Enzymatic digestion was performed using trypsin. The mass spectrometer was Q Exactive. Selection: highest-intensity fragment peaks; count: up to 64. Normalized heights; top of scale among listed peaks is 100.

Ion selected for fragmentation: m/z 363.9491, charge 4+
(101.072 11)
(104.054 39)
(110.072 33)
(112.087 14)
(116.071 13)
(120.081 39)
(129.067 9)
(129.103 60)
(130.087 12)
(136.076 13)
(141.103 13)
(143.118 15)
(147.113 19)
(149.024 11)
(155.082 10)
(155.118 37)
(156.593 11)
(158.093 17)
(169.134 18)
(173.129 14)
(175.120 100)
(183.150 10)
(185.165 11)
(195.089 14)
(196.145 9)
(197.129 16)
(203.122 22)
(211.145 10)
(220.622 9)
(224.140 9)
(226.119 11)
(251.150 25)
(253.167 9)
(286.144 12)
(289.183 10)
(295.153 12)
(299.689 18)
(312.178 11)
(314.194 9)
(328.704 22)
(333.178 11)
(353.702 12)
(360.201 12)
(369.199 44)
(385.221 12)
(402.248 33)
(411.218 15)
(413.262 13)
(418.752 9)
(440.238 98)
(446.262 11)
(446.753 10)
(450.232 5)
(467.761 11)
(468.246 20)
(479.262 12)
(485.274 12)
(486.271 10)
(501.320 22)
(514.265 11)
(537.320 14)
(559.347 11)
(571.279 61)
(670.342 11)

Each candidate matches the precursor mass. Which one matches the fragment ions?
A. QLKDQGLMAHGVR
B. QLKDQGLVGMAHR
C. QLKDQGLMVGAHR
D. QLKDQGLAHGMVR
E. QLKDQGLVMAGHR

Answer: E (QLKDQGLVMAGHR). Matched b and y fragment ions: 3 for A, 8 for B, 7 for C, 3 for D and 10 for E.

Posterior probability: 99%
Peak assignments: 175.120 -> y1, 440.238 -> y4, 571.279 -> y5, 369.199 -> y3, 104.054 -> immonium M, 110.072 -> immonium H, 468.246 -> b4-NH3, 158.093 -> y1-NH3, 195.089 -> int GH, 112.087 -> immonium R-NH3, 295.153 -> y2-NH3, 485.274 -> b4, 286.144 -> y5++, 156.593 -> y2++, 312.178 -> y2, 101.072 -> a1, 670.342 -> b6, 224.140 -> b2-H2O, 129.067 -> int AG, 220.622 -> y4++